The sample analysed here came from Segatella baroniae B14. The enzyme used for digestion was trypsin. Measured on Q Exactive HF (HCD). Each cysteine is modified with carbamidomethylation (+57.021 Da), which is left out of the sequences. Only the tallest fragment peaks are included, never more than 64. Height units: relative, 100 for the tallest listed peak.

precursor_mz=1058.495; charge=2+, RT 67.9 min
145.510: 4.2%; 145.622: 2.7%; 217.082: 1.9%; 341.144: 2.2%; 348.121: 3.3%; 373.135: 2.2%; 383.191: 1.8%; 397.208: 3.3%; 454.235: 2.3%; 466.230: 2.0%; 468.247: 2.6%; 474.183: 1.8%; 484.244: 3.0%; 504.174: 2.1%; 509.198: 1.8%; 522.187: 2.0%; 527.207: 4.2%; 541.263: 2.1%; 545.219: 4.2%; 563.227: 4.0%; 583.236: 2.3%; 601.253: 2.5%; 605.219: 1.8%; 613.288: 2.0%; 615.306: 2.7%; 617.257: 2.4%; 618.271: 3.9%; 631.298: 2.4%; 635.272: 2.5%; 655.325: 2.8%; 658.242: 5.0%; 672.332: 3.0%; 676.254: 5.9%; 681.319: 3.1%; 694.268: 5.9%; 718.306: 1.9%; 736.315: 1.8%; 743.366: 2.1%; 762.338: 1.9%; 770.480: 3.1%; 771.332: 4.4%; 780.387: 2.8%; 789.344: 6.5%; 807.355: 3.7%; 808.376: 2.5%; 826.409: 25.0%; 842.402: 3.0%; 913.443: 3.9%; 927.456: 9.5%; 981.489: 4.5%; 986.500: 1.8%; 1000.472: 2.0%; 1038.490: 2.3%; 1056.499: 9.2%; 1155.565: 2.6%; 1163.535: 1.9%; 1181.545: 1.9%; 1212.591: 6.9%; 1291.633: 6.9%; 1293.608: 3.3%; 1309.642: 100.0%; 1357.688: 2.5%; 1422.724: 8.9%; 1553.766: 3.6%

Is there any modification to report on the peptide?
No, none.

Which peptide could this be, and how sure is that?
ATSSSEMLPGVETPNFASYK 99%

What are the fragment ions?
  397.208 y3 +SYK
  468.247 y4 +A
  826.409 y7 +PNF
  927.456 y8 +T
  1056.499 y9 +E
  1155.565 y10 +V
  1212.591 y11 +G
  1309.642 y12 +P
  655.325 y12 2+
  1422.724 y13 +L
  1553.766 y14 +M
  563.227 b6
  694.268 b7 +M
  807.355 b8 +L
  1038.490 y9-H2O
  1291.633 y12-H2O
  545.219 b6-H2O
  676.254 b7-H2O
  789.344 b8-H2O
  217.082 internal-SE
  348.121 internal-SEM
  383.191 internal-PGVE

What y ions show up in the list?
y3, y4, y7, y8, y9, y10, y11, y12, y13 and y14.

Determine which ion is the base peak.
The annotation at m/z 1309.642 is y12, which stands for the last 12 residues (PGVETPNFASYK), charge 1+.